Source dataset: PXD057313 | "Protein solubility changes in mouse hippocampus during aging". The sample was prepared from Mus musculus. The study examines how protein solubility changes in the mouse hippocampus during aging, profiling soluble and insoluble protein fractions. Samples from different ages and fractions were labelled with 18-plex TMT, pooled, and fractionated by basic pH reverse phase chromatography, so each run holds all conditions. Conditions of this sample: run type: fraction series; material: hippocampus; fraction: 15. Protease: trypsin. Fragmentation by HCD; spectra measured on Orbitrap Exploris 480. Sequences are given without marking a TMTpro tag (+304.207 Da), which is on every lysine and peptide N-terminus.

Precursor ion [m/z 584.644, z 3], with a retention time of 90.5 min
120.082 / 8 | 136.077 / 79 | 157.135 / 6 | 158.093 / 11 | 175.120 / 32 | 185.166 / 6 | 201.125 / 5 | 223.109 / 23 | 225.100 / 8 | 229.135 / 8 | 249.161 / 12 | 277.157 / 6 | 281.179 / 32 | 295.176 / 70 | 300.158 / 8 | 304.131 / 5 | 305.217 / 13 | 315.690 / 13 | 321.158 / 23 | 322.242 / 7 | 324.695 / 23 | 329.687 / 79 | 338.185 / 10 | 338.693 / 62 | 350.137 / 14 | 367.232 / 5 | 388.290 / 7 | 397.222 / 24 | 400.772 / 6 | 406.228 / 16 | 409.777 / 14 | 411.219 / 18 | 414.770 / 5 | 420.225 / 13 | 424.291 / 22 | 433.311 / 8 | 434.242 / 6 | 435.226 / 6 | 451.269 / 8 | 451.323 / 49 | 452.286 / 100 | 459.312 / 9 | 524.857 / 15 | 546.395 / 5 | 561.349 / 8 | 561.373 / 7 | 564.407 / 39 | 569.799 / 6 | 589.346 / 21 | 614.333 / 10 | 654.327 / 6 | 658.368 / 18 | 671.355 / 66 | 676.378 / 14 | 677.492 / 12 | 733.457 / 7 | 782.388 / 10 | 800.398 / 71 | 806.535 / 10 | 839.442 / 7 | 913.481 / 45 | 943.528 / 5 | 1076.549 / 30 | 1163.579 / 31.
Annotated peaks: y(1)+ +R at 175.120, y(2)+ +Y at 338.185, y(3)+ +I at 451.269, y(4)+ +Y at 614.333, y(5)+ +G at 671.355, y(6)+ +E at 800.398, y(7)+ +L at 913.481, y(8)+ +Y at 1076.549, y(9)+ +S at 1163.579, b(1)+ +F at 452.286, b(2)+ +H at 589.346, b(2)++ at 295.176, b(3)+ +S at 676.378, b(3)++ at 338.693, b(4)+ +Y at 839.442, b(4)++ at 420.225, b(7)++ +LEG at 569.799, y(1)-NH3+ at 158.093, y(2)-NH3+ at 321.158, y(3)-NH3+ at 434.242, y(5)-NH3+ at 654.327, y(6)-H2O+ at 782.388, b(3)-H2O+ at 658.368, b(3)-H2O++ at 329.687, b(4)-H2O++ at 411.219, a(1)+ at 424.291, a(2)+ at 561.349, internal HS at 225.100, internal YL-CO at 249.161, internal YL at 277.157, internal LEG at 300.158, internal EGY at 350.137, immonium F at 120.082, immonium Y at 136.077, intact tag at 305.217
Suggested sequence: FHSYLEGYIYR
Probability correct: 99%
PTMs: only the fixed ones | Calculated mass: 1750.9003 Da | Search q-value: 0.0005 | Precursor neutral mass: 1750.910 Da | Stretches of unproven order: none